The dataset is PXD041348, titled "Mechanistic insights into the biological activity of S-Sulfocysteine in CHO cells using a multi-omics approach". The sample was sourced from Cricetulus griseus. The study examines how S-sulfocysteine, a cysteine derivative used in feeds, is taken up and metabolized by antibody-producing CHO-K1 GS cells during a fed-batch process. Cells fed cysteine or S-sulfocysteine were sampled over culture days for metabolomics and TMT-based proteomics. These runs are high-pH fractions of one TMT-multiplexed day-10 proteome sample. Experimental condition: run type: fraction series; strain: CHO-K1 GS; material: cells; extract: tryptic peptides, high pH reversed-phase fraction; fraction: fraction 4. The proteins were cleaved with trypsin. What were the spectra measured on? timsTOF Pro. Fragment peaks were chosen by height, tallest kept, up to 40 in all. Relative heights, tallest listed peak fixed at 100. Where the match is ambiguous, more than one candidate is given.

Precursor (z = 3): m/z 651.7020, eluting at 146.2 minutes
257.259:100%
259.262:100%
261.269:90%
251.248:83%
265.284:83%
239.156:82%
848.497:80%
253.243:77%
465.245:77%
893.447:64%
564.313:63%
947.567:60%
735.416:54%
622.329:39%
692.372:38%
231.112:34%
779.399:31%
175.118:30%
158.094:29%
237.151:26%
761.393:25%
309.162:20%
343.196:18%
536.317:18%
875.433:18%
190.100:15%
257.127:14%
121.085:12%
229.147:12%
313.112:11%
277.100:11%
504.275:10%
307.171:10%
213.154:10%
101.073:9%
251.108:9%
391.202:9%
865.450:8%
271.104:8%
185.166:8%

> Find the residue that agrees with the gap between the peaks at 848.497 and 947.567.
The residue mass of valine (V) is 99.068, which matches the gap of 99.070.

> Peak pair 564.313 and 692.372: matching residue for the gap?
Peak-to-peak difference 128.059; matches glutamine (Q), residue mass 128.059.

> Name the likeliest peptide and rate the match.
(tmtpro)-C(cam)VQSNIVLLTQAFR, very high

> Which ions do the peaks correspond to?
158.094 -> y_1-NH3, 175.118 -> y_1, 343.196 -> int(LTQ), 465.245 -> b_1, 536.317 -> a_2, 564.313 -> b_2, 622.329 -> y_5, 692.372 -> b_3, 735.416 -> y_6, 761.393 -> b_4-H2O, 779.399 -> b_4, 848.497 -> y_7, 865.450 -> a_5, 875.433 -> b_5-H2O, 893.447 -> b_5, 947.567 -> y_8

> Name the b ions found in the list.
b1, b2, b3, b4 and b5.